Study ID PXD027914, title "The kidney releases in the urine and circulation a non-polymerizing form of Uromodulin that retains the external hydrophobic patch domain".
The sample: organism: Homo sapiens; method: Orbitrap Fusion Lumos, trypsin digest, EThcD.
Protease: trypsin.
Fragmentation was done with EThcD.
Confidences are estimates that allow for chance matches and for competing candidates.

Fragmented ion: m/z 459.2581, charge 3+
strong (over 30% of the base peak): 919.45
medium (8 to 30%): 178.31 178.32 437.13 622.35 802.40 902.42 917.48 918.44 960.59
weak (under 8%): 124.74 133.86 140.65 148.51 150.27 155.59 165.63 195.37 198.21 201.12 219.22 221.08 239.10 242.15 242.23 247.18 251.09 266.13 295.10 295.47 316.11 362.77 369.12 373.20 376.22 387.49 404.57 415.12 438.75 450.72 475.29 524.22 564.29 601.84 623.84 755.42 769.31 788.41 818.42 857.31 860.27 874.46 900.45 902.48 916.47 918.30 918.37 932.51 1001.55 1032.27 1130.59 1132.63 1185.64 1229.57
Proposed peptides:
#1 TKEVFKPLDGNK | 99%
Mods: none | Monoisotopic mass: 1374.7507 Da | Precursor error: +1.3 ppm | Intensity explained: 17% | Bonds covered: 7 of 11 | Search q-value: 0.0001 | Observed mass: 1374.752 Da
Fragment annotation: c2 at 247.18 | c3 at 376.22 | c4 at 475.29 | c5 at 622.35 | c11^2 at 623.84 | z7 at 755.42 | z8 at 902.48 | c8 at 960.59 | z9 at 1001.55 | z10 at 1130.59 | c10 at 1132.63